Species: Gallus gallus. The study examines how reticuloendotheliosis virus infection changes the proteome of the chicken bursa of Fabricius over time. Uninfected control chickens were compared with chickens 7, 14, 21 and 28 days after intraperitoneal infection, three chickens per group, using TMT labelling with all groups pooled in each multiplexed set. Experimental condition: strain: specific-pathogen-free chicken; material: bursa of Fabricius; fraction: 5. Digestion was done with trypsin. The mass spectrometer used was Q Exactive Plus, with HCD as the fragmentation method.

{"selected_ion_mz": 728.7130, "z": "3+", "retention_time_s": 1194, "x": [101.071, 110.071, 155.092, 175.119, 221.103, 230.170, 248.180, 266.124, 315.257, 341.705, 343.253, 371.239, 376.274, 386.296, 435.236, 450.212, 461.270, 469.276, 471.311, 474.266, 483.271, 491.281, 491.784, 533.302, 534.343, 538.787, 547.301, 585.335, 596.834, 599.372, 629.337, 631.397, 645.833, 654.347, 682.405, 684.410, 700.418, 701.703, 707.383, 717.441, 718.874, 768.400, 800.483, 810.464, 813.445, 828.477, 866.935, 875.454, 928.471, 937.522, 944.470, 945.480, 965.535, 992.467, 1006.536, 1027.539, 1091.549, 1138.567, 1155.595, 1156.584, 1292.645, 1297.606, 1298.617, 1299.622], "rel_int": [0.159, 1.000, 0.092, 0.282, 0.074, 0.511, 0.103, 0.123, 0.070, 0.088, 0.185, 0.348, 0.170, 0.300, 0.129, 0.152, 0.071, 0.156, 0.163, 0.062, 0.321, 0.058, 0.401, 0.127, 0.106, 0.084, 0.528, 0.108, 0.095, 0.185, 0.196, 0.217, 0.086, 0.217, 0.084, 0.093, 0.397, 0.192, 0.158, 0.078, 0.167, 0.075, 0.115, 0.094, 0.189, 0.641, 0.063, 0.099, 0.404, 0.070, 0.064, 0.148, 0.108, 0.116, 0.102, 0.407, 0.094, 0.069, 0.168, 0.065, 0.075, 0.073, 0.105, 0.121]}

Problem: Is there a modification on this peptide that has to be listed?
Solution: Yes, the peptide bears a TMT 6/10/11-plex tag on the N-terminus and oxidation on M15.

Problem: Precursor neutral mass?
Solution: Mass (neutral) 2183.117 Da, computed as (m/z − 1.00728) × 3.

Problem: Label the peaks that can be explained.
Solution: [(175.12, "y1 +R"), (435.24, "y3 +IM[Oxidation]"), (992.47, "y8"), (1091.55, "y9 +V"), (343.25, "b1 +[TMT6plex]-L"), (471.31, "b2 +Q"), (599.37, "b3 +Q"), (700.42, "b4 +T"), (828.48, "b5 +Q"), (965.54, "b6 +H"), (483.27, "b6++"), (547.30, "b7++ +Q"), (596.83, "b8++ +V"), (654.35, "b9++ +D"), (718.87, "b10++ +E"), (768.40, "b11++ +V"), (875.45, "b13++ +VD"), (371.24, "y3-CH4SO"), (585.34, "y5-CH4SO"), (813.45, "y7-CH4SO"), (928.47, "y8-CH4SO"), (1027.54, "y9-CH4SO"), (1155.60, "y10-CH4SO"), (682.41, "b4-H2O"), (810.46, "b5-H2O"), (474.27, "b6-H2O++"), (538.79, "b7-NH3++"), (645.83, "b9-NH3++"), (866.94, "b13-NH3++"), (315.26, "a1"), (800.48, "a5"), (707.38, "parent-CH4SO+++"), (266.12, "int(QH)"), (101.07, "immonium Q"), (110.07, "immonium H"), (230.17, "intact tag")]

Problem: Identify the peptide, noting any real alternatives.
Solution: [TMT6plex]-LQQTQHQVDEVVDIM[Oxidation]R, 99%